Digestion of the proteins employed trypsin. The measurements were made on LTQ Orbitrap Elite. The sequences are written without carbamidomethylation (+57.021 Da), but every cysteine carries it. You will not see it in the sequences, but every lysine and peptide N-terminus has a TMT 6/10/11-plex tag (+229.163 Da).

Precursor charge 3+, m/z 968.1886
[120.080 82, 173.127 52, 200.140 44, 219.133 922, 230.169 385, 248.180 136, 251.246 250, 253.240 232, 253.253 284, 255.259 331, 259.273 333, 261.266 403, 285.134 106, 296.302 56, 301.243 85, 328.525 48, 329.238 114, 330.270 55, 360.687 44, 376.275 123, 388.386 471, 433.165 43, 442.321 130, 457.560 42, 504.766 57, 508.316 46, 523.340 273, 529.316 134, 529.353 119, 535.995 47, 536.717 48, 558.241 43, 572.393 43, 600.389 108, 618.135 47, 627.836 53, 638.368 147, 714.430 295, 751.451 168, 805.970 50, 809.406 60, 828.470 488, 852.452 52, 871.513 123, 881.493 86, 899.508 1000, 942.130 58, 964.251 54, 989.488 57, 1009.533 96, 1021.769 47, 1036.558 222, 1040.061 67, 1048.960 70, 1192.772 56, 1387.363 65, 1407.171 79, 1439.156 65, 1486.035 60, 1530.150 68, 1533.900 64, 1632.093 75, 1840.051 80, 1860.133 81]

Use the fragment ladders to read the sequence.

Neutral precursor mass: 2901.544 Da, from m/z 968.1886 at charge 3+.

y ladder, starting at 19.018 for water plus a proton, read from the C-terminus:
y1 376.275: +357.257 = K(+229.16)
y2 523.340: +147.065 = F
y3 638.368: +115.028 = D
y4 751.451: +113.083 = L/I
y6 1009.533: +258.082 = a gap consistent with E + E
From the last y ion to the whole peptide (MH+): 1893.02 = an unassigned stretch

For the b series, read from the N-terminus and start from a proton (1.007):
b1 329.238: +328.231 = V with the terminal +229.16
b2 442.321: +113.083 = L/I
b3 529.353: +87.032 = S
b4 600.389: +71.036 = A
b5 714.430: +114.041 = N
b6 828.470: +114.040 = N
b7 899.508: +71.038 = A
b8 1036.558: +137.050 = H

Across the two ladders, b 1036.558 to the complement of y 1009.533: 857.47 = an unassigned stretch

Sequence with mass gaps: VLSANNAH[gap 857.47][gap 258.082]LDFK. L is written for L/I.

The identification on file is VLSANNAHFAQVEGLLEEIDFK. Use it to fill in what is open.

857.47: FAQVEGLL, 857.465 by calculation
258.082: EE, 258.085 by calculation
Its calculated mass is 2901.564 Da, and the precursor gives 2901.544.

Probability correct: 99%
What each peak is: 899.51: b7, 828.47: b6, 230.17: intact tag, 714.43: b5, 523.34: y2, 1036.56: b8, 751.45: y4, 638.37: y3, 442.32: b2, 376.28: y1, 871.51: a7, 529.35: b3, 329.24: b1, 600.39: b4, 1009.53: y6, 881.49: b7-H2O, 301.24: a1, 120.08: F immonium, 627.84: b10++, 572.39: a4